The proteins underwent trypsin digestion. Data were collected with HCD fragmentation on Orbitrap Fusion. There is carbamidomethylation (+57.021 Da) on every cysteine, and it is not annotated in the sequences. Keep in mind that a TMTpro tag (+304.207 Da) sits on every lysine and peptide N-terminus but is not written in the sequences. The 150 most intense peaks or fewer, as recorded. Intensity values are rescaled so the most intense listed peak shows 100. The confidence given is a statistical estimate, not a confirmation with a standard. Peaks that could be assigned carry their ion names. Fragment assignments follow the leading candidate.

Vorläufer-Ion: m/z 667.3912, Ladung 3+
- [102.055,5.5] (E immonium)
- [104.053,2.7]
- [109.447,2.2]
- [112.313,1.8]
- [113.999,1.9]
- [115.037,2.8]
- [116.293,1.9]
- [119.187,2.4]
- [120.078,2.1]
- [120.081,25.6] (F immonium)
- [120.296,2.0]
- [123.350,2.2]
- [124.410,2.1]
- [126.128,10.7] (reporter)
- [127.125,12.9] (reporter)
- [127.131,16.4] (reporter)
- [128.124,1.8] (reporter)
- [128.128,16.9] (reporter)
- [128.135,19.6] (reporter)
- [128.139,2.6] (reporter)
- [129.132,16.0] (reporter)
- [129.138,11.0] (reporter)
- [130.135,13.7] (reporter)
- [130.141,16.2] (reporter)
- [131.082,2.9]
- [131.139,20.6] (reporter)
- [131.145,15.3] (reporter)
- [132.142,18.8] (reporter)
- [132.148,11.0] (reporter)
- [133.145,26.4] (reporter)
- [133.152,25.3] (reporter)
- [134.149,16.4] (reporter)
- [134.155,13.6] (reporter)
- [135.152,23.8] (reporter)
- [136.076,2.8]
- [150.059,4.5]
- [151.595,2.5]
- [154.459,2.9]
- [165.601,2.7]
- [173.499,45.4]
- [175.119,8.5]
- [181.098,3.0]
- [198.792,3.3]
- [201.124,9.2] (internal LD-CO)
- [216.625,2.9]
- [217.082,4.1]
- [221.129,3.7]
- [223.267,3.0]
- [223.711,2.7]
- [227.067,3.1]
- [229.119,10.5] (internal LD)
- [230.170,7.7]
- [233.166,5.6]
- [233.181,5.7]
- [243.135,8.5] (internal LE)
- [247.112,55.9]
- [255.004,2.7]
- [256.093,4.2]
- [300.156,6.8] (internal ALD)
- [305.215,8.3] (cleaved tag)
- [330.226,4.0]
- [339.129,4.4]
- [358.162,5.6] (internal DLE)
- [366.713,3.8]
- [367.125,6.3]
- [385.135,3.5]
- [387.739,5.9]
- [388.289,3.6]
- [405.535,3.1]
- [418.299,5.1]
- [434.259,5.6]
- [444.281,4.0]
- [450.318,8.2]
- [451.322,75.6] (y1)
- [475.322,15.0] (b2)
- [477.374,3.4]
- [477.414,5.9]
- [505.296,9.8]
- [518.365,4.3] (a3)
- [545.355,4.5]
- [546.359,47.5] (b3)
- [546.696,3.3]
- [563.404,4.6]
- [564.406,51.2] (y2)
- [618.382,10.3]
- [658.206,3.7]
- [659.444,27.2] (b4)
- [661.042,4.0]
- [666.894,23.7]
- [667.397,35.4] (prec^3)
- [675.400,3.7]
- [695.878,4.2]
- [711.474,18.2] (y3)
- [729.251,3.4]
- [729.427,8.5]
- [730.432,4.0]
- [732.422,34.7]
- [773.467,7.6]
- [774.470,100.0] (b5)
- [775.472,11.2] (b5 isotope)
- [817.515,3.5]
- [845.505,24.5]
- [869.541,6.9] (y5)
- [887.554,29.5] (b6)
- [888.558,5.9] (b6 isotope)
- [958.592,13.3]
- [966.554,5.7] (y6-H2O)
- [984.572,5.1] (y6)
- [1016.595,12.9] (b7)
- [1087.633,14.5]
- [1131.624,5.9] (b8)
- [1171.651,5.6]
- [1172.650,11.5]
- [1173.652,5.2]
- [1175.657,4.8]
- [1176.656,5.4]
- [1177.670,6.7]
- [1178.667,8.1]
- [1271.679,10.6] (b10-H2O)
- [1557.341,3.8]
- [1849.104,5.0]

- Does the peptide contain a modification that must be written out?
  None.

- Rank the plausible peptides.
  GLALDLEDGTFIK (98%)

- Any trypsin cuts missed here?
  Missed sites: 0.